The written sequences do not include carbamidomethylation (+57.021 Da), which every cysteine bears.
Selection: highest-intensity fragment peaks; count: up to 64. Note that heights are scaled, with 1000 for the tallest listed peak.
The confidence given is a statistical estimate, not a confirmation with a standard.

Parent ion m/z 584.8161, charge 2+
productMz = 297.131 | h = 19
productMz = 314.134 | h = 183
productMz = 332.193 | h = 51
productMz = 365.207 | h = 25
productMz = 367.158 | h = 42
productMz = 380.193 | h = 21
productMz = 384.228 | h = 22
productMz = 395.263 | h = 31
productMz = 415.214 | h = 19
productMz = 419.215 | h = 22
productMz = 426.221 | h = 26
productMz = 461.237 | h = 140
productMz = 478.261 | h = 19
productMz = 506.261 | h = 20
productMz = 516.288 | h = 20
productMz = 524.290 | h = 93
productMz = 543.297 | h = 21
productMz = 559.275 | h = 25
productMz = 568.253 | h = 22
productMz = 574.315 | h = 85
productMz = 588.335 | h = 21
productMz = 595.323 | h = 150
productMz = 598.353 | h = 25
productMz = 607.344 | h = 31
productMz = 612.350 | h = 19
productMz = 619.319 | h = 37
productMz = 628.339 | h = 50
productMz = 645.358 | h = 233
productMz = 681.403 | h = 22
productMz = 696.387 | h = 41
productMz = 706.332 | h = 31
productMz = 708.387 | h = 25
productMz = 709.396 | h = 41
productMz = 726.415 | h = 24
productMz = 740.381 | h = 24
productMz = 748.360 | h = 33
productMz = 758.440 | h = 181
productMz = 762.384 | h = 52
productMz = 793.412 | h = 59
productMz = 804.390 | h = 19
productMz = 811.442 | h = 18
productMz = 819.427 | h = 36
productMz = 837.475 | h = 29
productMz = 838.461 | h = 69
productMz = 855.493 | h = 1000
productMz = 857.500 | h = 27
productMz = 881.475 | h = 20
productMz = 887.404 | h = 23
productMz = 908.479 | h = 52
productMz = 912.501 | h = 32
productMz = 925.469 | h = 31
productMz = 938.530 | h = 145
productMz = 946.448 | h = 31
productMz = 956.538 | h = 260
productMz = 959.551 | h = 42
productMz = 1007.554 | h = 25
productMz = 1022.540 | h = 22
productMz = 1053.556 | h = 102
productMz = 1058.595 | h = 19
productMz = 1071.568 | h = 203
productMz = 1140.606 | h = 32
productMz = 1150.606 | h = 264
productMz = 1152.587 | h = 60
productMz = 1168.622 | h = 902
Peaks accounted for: b3 314.134, y3 332.193, internal PLAL 395.263, y4 461.237, b5-H2O 506.261, y5 574.315, y6-NH3 628.339, y6 645.358, b7 708.387, y7 758.440, b8-H2O 819.427, y8-H2O 837.475, y8-NH3 838.461, y8 855.493, b9 908.479, y9-H2O 938.530, y9 956.538, y10-H2O 1053.556, y10 1071.568, precursor 1168.622
Interpretation: PDTPLALEANK
Confidence: 99%
Not ruled out: none close
PTMs: none; Elemental formula: C51H85N13O18; Theoretical neutral mass: 1167.6136 Da; Share of listed intensity explained: 69%; Bonds covered: 9 of 10; From protein: Interleukin enhancer-binding factor 3 (Ilf3, Q9Z1X4); Protein's organism: Mus musculus; Measured neutral mass: 1167.618 Da

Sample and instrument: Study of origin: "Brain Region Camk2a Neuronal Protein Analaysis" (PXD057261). The specimen is from Mus musculus. The peptides come from proteins digested with trypsin. Acquired on timsTOF Pro.